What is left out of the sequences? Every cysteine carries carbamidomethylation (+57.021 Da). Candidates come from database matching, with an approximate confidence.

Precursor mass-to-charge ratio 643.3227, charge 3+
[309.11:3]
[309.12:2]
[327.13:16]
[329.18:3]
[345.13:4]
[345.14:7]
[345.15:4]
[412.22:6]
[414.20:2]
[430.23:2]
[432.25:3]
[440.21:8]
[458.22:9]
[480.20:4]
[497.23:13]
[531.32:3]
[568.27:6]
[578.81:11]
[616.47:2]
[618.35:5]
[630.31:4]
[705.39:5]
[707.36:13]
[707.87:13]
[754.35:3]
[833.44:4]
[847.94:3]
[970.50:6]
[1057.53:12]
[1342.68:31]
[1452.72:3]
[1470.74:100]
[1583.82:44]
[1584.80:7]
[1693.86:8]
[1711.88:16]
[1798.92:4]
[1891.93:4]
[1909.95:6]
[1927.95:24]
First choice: ESQLGAWVSHQSSVISGR, very high
Formula: C82H130N26O28
Monoisotopic mass: 1926.9548 Da
Bond coverage: 14 of 17
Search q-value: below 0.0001
Precursor neutral mass: 1926.946 Da
Peaks accounted for: y4+ = 432.25 | y5+ = 531.32 | y6+ = 618.35 | y7+ = 705.39 | y8+ = 833.44 | y9+ = 970.50 | y10+ = 1057.53 | y11++ = 578.81 | y12+ = 1342.68 | y13++ = 707.36 | y14+ = 1470.74 | y15+ = 1583.82 | y16+ = 1711.88 | y17+ = 1798.92 | b3+ = 345.14 | b4+ = 458.22 | y14-H2O+ = 1452.72 | y16-H2O+ = 1693.86 | b3-H2O+ = 327.13 | b4-H2O+ = 440.21 | b5-H2O+ = 497.23 | b6-H2O+ = 568.27 | b7-H2O+ = 754.35 | precursor+ = 1927.95 | y13++ M+1 = 707.87

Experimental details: Species sampled: Akkermansia muciniphila ATCC BAA-835. The sample: strain: ATCC BAA-835; treatment: monoculture; medium: BHI base medium; material: cell pellet; time: 24 h. Proteolysis: trypsin. Instrument: timsTOF Pro.